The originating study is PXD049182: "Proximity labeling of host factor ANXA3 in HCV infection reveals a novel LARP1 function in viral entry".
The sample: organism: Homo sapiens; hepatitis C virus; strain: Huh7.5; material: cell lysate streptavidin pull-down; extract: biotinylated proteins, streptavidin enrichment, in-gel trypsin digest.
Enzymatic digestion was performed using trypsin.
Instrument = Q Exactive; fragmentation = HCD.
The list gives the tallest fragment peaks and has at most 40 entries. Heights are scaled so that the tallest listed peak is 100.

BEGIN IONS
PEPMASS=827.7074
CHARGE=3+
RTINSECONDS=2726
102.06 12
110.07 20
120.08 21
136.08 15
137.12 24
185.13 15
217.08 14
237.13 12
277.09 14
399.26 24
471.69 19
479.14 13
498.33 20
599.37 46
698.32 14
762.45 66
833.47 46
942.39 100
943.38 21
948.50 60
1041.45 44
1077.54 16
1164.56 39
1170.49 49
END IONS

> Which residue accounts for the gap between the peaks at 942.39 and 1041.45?
That is a gap of 99.06, so it matches valine (V) (residue mass 99.07).

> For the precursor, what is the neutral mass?
2480.100 Da. Working: subtract the proton mass 1.00728 from the m/z, then multiply by 3.

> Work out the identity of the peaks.
185.13	y1 +R(+10)
399.26	y3 +LT
498.33	y4 +V
599.37	y5 +T
762.45	y6 +Y
833.47	y7 +A
948.50	y8 +D
1077.54	y9 +E
1164.56	y10 +S
698.32	b5
942.39	b7 +ED
471.69	b7^2
1041.45	b8 +V
1170.49	b9 +E
217.08	internal-SE
277.09	internal-EM(ox)
102.06	immonium E
136.08	immonium Y

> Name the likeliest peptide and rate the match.
IR(+10)C(cam)EEEDVEM(ox)SEDAYTVLTR(+10)
P(correct): 99%
Could also be: nothing close